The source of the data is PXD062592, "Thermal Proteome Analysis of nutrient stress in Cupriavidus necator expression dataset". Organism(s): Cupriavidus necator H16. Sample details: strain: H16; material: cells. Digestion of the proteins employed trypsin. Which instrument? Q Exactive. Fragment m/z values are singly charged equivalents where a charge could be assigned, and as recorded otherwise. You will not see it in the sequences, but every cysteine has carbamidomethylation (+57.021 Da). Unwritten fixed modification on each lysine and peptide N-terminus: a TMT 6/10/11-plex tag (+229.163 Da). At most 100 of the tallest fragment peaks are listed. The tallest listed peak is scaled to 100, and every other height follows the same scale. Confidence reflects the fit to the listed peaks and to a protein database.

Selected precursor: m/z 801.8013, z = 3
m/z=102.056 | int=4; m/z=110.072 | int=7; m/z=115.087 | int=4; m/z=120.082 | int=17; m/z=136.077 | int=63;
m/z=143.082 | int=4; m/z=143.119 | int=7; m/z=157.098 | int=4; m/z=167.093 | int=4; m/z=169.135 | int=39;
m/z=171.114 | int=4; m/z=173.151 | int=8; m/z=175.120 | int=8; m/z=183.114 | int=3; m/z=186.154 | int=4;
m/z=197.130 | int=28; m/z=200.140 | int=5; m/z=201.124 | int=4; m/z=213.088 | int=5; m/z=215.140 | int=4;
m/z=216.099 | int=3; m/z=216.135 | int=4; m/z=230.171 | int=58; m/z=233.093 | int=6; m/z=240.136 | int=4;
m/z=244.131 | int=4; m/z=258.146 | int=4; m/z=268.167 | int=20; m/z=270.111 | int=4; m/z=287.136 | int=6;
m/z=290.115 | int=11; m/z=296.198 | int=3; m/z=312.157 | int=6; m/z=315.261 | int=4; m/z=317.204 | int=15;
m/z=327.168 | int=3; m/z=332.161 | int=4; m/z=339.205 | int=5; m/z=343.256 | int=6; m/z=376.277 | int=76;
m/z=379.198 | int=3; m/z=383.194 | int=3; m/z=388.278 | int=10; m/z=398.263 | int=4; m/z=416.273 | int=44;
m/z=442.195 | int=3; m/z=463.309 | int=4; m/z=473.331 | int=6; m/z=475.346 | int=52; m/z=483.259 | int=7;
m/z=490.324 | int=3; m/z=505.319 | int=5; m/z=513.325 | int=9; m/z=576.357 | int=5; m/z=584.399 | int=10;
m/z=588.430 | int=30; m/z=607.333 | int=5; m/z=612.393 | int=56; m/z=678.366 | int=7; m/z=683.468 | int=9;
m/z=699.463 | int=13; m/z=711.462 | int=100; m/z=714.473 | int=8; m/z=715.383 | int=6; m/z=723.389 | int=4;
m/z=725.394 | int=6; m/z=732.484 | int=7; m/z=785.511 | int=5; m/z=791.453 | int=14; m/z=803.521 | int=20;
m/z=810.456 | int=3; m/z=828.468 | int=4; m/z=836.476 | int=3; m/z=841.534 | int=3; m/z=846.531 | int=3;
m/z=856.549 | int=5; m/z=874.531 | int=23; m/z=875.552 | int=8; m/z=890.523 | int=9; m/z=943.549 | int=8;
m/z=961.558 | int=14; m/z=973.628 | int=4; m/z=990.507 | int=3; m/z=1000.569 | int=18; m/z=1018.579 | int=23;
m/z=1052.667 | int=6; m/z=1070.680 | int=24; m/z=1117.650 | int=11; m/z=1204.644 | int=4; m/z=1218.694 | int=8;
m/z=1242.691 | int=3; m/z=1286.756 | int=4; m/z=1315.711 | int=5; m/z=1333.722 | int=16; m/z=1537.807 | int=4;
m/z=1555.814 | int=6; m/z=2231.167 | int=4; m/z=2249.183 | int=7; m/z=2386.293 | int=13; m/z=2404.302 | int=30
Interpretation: none found
Measured neutral mass: 2402.382 Da